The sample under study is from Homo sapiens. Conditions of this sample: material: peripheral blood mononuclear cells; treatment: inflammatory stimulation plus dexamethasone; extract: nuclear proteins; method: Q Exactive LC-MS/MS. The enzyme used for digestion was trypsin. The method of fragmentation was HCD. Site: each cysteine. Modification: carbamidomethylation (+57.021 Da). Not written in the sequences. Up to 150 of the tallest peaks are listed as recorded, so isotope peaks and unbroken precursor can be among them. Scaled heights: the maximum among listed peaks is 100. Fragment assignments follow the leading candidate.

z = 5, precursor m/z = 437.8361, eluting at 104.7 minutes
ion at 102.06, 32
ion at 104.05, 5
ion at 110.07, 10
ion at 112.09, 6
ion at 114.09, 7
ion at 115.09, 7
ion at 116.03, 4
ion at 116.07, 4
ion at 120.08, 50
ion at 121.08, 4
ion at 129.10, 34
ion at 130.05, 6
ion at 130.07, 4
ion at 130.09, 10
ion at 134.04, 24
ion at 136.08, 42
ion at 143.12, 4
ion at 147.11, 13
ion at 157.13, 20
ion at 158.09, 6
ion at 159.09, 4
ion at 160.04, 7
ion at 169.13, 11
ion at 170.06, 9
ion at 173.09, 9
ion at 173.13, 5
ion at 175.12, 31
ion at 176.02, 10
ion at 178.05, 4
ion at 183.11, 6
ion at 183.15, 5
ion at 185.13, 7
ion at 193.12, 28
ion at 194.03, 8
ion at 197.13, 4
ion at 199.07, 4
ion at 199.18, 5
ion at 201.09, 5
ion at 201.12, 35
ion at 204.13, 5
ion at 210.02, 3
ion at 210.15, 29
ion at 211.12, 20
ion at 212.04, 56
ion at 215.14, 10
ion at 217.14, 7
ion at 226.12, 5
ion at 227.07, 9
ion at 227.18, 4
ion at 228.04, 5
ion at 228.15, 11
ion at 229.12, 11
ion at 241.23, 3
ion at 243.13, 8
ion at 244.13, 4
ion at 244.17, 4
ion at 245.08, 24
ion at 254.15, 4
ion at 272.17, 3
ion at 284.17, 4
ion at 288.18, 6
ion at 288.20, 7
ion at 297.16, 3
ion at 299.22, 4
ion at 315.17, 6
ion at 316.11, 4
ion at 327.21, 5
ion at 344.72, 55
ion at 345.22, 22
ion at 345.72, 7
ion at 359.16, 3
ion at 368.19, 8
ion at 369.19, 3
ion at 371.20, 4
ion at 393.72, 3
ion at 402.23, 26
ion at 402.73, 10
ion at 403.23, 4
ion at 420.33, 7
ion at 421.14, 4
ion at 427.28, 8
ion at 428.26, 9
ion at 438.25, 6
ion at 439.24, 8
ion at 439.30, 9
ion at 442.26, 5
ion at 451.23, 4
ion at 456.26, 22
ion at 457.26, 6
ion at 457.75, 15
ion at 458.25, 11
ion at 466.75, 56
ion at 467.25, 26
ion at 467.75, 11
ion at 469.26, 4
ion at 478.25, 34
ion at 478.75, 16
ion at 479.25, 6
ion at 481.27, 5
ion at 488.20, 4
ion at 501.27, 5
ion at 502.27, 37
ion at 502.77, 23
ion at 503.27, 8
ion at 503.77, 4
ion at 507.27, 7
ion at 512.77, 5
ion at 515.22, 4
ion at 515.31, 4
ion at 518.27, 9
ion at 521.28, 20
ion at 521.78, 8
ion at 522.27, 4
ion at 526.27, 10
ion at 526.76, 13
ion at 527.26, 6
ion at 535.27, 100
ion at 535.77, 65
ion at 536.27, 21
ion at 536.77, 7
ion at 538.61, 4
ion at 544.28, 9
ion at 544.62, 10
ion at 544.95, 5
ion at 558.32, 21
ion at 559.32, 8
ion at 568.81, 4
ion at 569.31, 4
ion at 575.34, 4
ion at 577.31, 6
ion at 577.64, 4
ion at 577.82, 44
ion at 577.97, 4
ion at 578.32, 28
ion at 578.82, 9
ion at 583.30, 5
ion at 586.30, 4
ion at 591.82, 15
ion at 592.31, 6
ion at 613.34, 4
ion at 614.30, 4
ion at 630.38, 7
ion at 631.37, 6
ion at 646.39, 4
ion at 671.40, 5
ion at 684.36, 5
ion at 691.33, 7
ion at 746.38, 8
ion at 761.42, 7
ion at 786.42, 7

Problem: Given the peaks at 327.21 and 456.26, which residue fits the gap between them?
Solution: The spacing comes out at 129.05. That corresponds to glutamate (E), residue mass 129.04.

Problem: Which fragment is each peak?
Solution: 175.12 (y1 +R) | 288.20 (y2 +L) | 575.34 (y4 +MR) | 288.18 (y4++) | 344.72 (y5++ +I) | 402.23 (y6++ +D) | 466.75 (y7++ +E) | 502.27 (y8++ +A) | 501.27 (y12+++) | 544.28 (y13+++ +E) | 577.31 (y14+++ +V) | 228.15 (b2 +AR) | 327.21 (b3 +V) | 456.26 (b4 +E) | 684.36 (b6 +VE) | 478.25 (b8++ +RD) | 535.27 (b9++ +N) | 591.82 (b10++ +L) | 158.09 (y1-NH3) | 427.28 (y3-NH3) | 558.32 (y4-NH3) | 671.40 (y5-NH3) | 786.42 (y6-NH3) | 393.72 (y6-NH3++) | 457.75 (y7-H2O++) | 211.12 (b2-NH3) | 526.27 (b9-H2O++) | 526.76 (b9-NH3++) | 583.30 (b10-NH3++) | 299.22 (a3) | 428.26 (a4) | 157.13 (int(LA-CO)) | 173.09 (int(AE-CO)) | 185.13 (int(LA)) | 201.09 (int(AE)) | 201.12 (int(VE-CO)) | 227.07 (int(ED-H2O)) | 229.12 (int(VE)) | 245.08 (int(ED)) | 316.11 (int(AED)) | 515.22 (int(ERDN)) | 102.06 (imm(E)) | 104.05 (imm(M)) | 112.09 (imm(R-NH3)) | 345.22 (y5++ isotope) | 345.72 (y5++ 2nd isotope) | 402.73 (y6++ isotope) | 403.23 (y6++ 2nd isotope) | 457.26 (b4 isotope) | 458.25 (y7-H2O++ isotope) | 467.25 (y7++ isotope) | 467.75 (y7++ 2nd isotope) | 478.75 (b8++ isotope) | 479.25 (b8++ 2nd isotope) | 502.77 (y8++ isotope) | 503.27 (y8++ 2nd isotope) | 527.26 (b9-NH3++ isotope) | 535.77 (b9++ isotope) | 536.27 (b9++ 2nd isotope) | 536.77 (b9++ 3rd isotope) | 544.62 (y13+++ isotope) | 544.95 (y13+++ 2nd isotope) | 559.32 (y4-NH3 isotope) | 577.64 (y14+++ isotope) | 577.97 (y14+++ 2nd isotope) | 592.31 (b10++ isotope)

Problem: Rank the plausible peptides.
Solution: ARVEVERDNLAEDIMRLR [99%]

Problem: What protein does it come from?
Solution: Vimentin (VIM, P08670), residues 169 to 186.

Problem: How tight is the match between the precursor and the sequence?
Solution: The computed m/z is 437.8359; the error is therefore +0.4 ppm.

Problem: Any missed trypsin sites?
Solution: It contains 3, located after R2, R7 and R16.